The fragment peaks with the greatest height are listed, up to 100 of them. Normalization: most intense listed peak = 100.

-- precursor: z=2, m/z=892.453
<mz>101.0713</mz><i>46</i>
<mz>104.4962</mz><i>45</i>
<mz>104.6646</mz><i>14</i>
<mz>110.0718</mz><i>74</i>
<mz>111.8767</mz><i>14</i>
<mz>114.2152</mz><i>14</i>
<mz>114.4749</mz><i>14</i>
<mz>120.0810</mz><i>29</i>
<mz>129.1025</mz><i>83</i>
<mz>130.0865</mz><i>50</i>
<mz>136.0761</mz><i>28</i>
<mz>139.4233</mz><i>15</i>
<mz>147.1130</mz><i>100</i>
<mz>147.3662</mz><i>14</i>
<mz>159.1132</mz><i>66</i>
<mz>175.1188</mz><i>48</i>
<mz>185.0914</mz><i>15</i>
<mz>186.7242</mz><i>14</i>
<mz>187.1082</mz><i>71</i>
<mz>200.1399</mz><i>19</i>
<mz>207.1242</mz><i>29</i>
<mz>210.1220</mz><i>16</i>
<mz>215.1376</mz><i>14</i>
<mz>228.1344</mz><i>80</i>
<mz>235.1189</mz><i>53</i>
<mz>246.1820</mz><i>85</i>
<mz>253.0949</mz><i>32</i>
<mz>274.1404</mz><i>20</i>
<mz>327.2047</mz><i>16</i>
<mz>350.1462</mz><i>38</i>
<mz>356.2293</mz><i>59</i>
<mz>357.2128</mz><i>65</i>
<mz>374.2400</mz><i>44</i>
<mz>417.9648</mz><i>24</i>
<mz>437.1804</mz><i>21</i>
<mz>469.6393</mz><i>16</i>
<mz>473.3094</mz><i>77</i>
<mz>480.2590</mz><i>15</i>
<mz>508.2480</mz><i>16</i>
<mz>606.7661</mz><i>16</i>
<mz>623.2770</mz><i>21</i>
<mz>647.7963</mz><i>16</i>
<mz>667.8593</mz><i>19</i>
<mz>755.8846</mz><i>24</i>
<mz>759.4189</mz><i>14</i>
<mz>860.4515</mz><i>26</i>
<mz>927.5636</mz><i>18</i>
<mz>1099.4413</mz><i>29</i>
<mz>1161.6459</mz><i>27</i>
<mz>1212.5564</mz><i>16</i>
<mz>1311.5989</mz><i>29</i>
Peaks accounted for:
- y1+ +K, 147.1130
- y2+ +V, 246.1820
- y3+ +Q, 374.2400
- y4+ +V, 473.3094
- y9+, 927.5636
- y14++, 755.8846
- b2+ +SV, 187.1082
- b3+ +S, 274.1404
- b5+ +PH, 508.2480
- b6+ +D, 623.2770
- b11+, 1099.4413
- b12++ +L, 606.7661
- b13+ +V, 1311.5989
- y1-H2O+, 129.1025
- y1-NH3+, 130.0865
- y3-H2O+, 356.2293
- y3-NH3+, 357.2128
- b13-NH3++, 647.7963
- a2+, 159.1132
- a5+, 480.2590
- p-CH4SO++, 860.4515
- internal SP, 185.0914
- internal NL-CO, 200.1399
- internal PH-CO, 207.1242
- internal NL, 228.1344
- internal PH, 235.1189
- internal HD, 253.0949
- internal NLV, 327.2047
- internal PHD, 350.1462
- internal SPHD, 437.1804
- Q immonium, 101.0713
- H immonium, 110.0718
Proposed sequence: SVSPHDSM[+15.9949]GANLVVQVK
Probability: 0.99
Share of listed intensity explained: 77% | Bond coverage: 11 of 16 | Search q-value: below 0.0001 | From protein: NADH-quinone oxidoreductase (nuoG, A0ABR4RKZ8) | Location: 221-237 | Taxon: Bordetella bronchiseptica | Measured neutral mass: 1782.891 Da | Order taken from the database: S1-V2, P4-H5, S7-M8, G9-N11

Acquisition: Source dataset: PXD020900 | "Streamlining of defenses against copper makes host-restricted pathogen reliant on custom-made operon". In terms of species, the sample is from Bordetella bronchiseptica. Sample details: material: cells; medium: Stainer-Scholte medium. The enzyme used for digestion was trypsin. Spectrometer: Q Exactive.